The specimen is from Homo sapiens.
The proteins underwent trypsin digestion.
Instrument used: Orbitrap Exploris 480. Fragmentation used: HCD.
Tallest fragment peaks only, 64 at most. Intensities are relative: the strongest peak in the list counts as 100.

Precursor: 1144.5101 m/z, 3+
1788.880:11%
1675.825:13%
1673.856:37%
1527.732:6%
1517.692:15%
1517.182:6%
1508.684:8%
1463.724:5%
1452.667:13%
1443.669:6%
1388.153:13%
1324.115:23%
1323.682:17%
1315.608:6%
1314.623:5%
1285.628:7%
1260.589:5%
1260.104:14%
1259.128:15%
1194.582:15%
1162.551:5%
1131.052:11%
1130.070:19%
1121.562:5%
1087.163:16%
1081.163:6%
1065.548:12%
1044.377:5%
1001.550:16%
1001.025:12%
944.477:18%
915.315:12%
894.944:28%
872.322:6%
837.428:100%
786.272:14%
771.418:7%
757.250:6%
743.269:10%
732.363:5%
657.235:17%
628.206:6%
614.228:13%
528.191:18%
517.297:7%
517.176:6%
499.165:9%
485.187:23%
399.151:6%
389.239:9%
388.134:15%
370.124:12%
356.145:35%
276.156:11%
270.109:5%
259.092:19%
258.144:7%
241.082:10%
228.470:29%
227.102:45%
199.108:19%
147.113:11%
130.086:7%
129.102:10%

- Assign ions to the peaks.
  129.102 (y1-H2O) | 130.086 (y1-NH3) | 147.113 (y1) | 199.108 (int. PE-CO) | 227.102 (int. PE) | 241.082 (int. EE-H2O) | 258.144 (y2-H2O) | 259.092 (int. EE) | 270.109 (b3) | 276.156 (y2) | 356.145 (int. PEE) | 370.124 (int. EEE-H2O) | 388.134 (int. EEE) | 389.239 (y3) | 399.151 (b4) | 485.187 (int. PEEE) | 517.176 (int. EEEE) | 517.297 (y4) | 528.191 (b5) | 614.228 (int. PEEEE) | 657.235 (b6) | 732.363 (y12++) | 743.269 (int. PEEEEE) | 786.272 (b7) | 837.428 (y14++) | 894.944 (y15++) | 915.315 (b8) | 944.477 (y16++) | 1001.025 (y17++) | 1044.377 (b9) | 1065.548 (y18++) | 1087.163 (y27+++) | 1121.562 (y19-NH3++) | 1130.070 (y19++) | 1162.551 (y9) | 1194.582 (y20++) | 1314.623 (y22-H2O++) | 1388.153 (y23++) | 1443.669 (y24-H2O++) | 1452.667 (y24++) | 1463.724 (y12) | 1508.684 (y25-NH3++) | 1517.182 (y25++) | 1517.692 (y25++ isotope) | 1673.856 (y14) | 1788.880 (y15)

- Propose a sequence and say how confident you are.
  GDPEEEEEEEEELVDPLTTVREQCEQLEK
Reliability: 0.99